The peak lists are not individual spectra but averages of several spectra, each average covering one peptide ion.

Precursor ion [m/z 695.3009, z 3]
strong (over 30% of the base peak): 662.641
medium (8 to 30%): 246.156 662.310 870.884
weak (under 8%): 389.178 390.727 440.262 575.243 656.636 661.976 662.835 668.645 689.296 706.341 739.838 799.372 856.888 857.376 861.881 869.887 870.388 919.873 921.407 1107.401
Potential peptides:
1. (+144.10)-EDADC(+57.02)SSES(+79.97)VK(+144.10)FDAR (weak, 40%)
2. (+144.10)-EDADC(+57.02)S(+79.97)SESVK(+144.10)FDAR (very weak, 30%)
3. (+144.10)-EDADC(+57.02)SS(+79.97)ESVK(+144.10)FDAR (very weak, 30%)
The fragments leave the site open.
Protein: Macrophage scavenger receptor types I and II (Msr1, P30204) | Protein positions: 17-31 | Species: Mus musculus
What each peak is (first sequence): 246.156 -> y2+, 389.178 -> b2+, 390.727 -> y5++, 440.262 -> y6++, 575.243 -> b4+, 662.641 -> precursor-H3PO4+++, 689.296 -> precursor-H2O+++, 706.341 -> y11-H3PO4++, 739.838 -> b11-H3PO4++, 799.372 -> y13-H3PO4++, 856.888 -> y14-H3PO4++, 857.376 -> y14-H3PO4++ M+1, 870.884 -> b13-H3PO4++, 919.873 -> b13++, 1107.401 -> b9-H3PO4+

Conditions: Organism of origin: Mus musculus. The peptide ions were fragmented by HCD.